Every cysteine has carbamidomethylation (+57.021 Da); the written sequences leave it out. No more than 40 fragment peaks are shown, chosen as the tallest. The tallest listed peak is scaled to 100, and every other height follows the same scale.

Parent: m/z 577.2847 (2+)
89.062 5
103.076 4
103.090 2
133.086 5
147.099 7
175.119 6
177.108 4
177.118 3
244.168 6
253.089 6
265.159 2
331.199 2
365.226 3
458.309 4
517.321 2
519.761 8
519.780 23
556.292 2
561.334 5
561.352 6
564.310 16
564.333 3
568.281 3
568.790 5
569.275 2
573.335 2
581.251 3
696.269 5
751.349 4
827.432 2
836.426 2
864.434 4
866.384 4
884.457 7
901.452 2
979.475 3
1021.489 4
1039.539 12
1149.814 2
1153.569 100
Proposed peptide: DHGDRDVALR
Reliability: very high, 99%
Runners-up: none
Modified residues: none
Explained intensity: 26%
Protein: Histidine--tRNA ligase (hisS, P56455)
Residues: 68-77
Organism: Helicobacter pylori
Order not shown by the fragments: G3-D4, V7-A8
Interpreted peaks: 519.78 = y9^2+, 884.46 = y8-NH3, 175.12 = y1, 253.09 = b2, 568.79 = parent-NH3^2+, 696.27 = b6, 458.31 = y4, 866.38 = b8, 979.48 = b9, 365.23 = y6^2+, 568.28 = parent-H2O^2+, 581.25 = b5, 827.43 = y7-NH3, 573.34 = y5

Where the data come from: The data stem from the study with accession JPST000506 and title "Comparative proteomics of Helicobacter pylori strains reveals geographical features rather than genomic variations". Recorded for this sample: organism: Helicobacter pylori. The protease here was trypsin.